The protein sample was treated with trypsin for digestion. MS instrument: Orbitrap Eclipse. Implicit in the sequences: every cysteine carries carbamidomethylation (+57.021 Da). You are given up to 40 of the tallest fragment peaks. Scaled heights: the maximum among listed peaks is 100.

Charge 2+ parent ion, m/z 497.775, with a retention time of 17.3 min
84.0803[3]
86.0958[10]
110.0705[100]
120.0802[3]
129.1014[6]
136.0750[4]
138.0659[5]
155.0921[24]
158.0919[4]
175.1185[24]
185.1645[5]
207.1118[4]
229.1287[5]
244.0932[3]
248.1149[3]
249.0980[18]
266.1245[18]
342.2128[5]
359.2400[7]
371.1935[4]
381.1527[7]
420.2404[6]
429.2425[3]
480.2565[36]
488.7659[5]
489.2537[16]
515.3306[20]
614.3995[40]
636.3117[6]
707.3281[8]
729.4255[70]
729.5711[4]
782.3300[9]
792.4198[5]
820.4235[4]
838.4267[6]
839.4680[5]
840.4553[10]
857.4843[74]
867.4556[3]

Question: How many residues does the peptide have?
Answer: The peptide is 9 residues long.

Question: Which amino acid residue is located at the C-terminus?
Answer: Arginine, i.e. R.

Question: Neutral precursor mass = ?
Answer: Using (m/z − 1.00728) × 2, the mass is 993.535 Da.

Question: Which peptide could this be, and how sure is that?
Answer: HQDVGVLAR
ID confidence: almost certain, 99%

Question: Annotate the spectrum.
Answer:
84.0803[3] ?
86.0958[10] immonium L/I
110.0705[100] immonium H
120.0802[3] ?
129.1014[6] ?
136.0750[4] ?
138.0659[5] ?
155.0921[24] ?
158.0919[4] y1-NH3
175.1185[24] y1
185.1645[5] ?
207.1118[4] ?
229.1287[5] y2-NH3
244.0932[3] internal-QD
248.1149[3] b2-H2O
249.0980[18] b2-NH3
266.1245[18] b2
342.2128[5] y3-NH3
359.2400[7] y3
371.1935[4] internal-DVGV
381.1527[7] b3
420.2404[6] y8-H2O^2+
429.2425[3] y8^2+
480.2565[36] ?
488.7659[5] prec-H2O^2+
489.2537[16] ?
515.3306[20] y5
614.3995[40] y6
636.3117[6] b6
707.3281[8] ?
729.4255[70] y7
729.5711[4] ?
782.3300[9] ?
792.4198[5] ?
820.4235[4] b8
838.4267[6] ?
839.4680[5] y8-H2O
840.4553[10] y8-NH3
857.4843[74] y8
867.4556[3] ?